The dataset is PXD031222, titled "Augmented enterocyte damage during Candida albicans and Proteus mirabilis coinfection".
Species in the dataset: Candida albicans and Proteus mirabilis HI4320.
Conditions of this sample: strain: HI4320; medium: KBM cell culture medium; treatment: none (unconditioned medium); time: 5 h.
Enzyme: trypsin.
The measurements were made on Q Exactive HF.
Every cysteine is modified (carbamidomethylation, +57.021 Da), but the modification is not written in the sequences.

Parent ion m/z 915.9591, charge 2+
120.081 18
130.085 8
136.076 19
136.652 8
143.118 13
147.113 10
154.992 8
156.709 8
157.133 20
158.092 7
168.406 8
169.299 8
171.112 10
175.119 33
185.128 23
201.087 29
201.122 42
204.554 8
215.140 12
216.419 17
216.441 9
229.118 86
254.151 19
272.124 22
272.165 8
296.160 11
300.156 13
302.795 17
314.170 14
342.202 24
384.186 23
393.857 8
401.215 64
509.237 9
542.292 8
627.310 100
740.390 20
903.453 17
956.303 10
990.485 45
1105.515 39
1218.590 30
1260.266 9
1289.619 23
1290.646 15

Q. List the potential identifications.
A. VELAEALDSYIPEPER
Estimated confidence: 0.99

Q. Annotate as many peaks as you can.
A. 175.119: y1 | 401.215: y3 | 627.310: y5 | 740.390: y6 | 903.453: y7 | 990.485: y8 | 1105.515: y9 | 1218.590: y10 | 1289.619: y11 | 229.118: b2 | 342.202: b3 | 158.092: y1-NH3 | 384.186: y3-NH3 | 201.122: a2 | 157.133: LA-CO internal | 185.128: LA internal | 201.087: AE internal | 272.124: AEA internal | 296.160: ELA-H2O internal | 300.156: ALD internal | 314.170: ELA internal | 136.076: imm. Y

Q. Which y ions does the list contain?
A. y1, y3, y5, y6, y7, y8, y9, y10 and y11.

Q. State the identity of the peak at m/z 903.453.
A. The peak at m/z 903.453 is y7: the last 7 residues (YIPEPER), charge 1+.

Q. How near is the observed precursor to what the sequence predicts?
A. We calculate m/z 915.9596, so the error is -0.6 ppm.